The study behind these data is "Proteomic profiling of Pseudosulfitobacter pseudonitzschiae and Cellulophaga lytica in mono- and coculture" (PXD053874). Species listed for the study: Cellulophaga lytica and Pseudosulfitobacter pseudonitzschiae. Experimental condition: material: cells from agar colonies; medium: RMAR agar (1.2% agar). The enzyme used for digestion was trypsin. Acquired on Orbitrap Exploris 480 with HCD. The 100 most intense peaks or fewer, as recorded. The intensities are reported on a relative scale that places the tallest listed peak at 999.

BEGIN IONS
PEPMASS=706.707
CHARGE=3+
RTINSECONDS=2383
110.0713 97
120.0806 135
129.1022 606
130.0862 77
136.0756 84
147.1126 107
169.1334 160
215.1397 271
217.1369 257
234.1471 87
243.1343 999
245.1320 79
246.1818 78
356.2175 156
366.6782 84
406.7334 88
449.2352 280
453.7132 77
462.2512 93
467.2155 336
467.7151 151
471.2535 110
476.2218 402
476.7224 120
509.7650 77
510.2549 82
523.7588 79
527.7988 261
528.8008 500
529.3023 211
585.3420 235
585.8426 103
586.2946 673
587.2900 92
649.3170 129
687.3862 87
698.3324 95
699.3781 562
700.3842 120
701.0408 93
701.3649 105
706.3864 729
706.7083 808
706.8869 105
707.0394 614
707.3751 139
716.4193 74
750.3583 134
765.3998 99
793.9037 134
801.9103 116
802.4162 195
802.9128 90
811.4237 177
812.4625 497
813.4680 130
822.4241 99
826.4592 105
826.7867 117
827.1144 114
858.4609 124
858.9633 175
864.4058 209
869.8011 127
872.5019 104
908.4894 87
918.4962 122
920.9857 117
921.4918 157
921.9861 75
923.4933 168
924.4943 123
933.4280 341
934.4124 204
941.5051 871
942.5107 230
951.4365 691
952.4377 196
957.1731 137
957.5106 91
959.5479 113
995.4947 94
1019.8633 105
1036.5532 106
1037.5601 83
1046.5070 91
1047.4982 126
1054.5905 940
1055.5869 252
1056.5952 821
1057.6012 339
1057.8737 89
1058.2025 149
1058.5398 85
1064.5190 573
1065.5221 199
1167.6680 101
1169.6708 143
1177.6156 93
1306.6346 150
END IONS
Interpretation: KMQNFTNSIIELLHNTSK, probability 99%
Calculated monoisotopic mass: 2117.0939 Da; Matched intensity: 60%; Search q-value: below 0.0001; Protein's organism: Cellulophaga lytica; Stretches of unproven order: M2-F5, N15-T16
Annotated peaks: 1054.5905 = y_9, 941.5051 = y_8, 706.7083 = p 3+, 951.4365 = b_8, 586.2946 = y_5, 707.0394 = p 3+ isotope, 129.1022 = y_1-H2O, 1064.5190 = b_9, 699.3781 = y_6, 812.4625 = y_7, 476.2218 = b_8 2+, 933.4280 = b_8-H2O, 467.2155 = b_8-H2O 2+, 449.2352 = y_4, 527.7988 = y_9 2+, 1055.5869 = y_9 isotope, 942.5107 = y_8 isotope, 864.4058 = b_7, 934.4124 = b_8-NH3, 1065.5221 = b_9 isotope, 952.4377 = b_8 isotope, 923.4933 = y_8-H2O, 921.4918 = y_16-H2O 2+ isotope, 467.7151 = b_8-H2O 2+ isotope, 1306.6346 = b_11, 707.3751 = p 3+ 2nd isotope, 120.0806 = Imm-F, 750.3583 = b_6, 813.4680 = y_7 isotope, 649.3170 = b_5, 1047.4982 = b_9-NH3, 924.4943 = y_8-H2O isotope, 700.3842 = y_6 isotope, 476.7224 = b_8 2+ isotope, 920.9857 = y_16-H2O 2+, 471.2535 = y_8 2+, 147.1126 = y_1, 701.3649 = b_12-H2O 2+, 1167.6680 = y_10, 110.0713 = Imm-H, 995.4947 = y_17 2+, 462.2512 = y_8-H2O 2+, 1177.6156 = b_10, 701.0408 = p-NH3 3+, 1046.5070 = b_9-H2O, 406.7334 = y_7 2+, 234.1471 = y_2, 366.6782 = b_6-H2O 2+, 523.7588 = b_9-H2O 2+, 130.0862 = y_1-NH3, 921.9861 = y_16-H2O 2+ 2nd isotope
Apparently also in the isolation window: LELPSGVEVEIKV, 2+, precursor 706.41. Ions: 243.1343 = b_2, 246.1818 = y_2, 356.2175 = b_3, 716.4193 = y_6, 1056.5952 = y_10, 1169.6708 = y_11